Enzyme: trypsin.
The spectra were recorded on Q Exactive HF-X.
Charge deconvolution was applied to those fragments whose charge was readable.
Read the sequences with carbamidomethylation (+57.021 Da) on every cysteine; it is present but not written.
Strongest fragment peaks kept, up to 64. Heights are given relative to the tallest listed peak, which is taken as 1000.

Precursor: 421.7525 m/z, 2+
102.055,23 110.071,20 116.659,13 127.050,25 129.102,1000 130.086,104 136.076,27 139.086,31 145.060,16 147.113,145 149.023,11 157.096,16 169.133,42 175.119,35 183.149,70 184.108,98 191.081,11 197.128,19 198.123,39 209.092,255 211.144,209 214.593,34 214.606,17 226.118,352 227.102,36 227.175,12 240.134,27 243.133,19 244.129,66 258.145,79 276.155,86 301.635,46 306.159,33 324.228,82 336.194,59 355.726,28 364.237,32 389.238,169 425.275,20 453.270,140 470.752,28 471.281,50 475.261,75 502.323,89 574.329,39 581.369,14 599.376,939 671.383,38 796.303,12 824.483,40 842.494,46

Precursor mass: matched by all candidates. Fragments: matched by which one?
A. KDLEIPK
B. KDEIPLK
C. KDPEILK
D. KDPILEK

D
Per candidate, the matched b and y ions number 3 for A, 3 for B, 4 for C and 6 for D.

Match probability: 95%
Annotation:
102.06	imm E
129.10	y(1)-H2O+
130.09	y(1)-NH3+
147.11	y(1)+
183.15	PI-CO internal
211.14	PI internal
226.12	b(2)-H2O+
227.10	b(2)-NH3+
227.18	IL internal
243.13	LE internal
244.13	b(2)+
258.15	y(2)-H2O+
276.16	y(2)+
324.23	PIL internal
389.24	y(3)+
453.27	PILE internal
502.32	y(4)+
581.37	y(5)-H2O+
599.38	y(5)+
842.49	prec+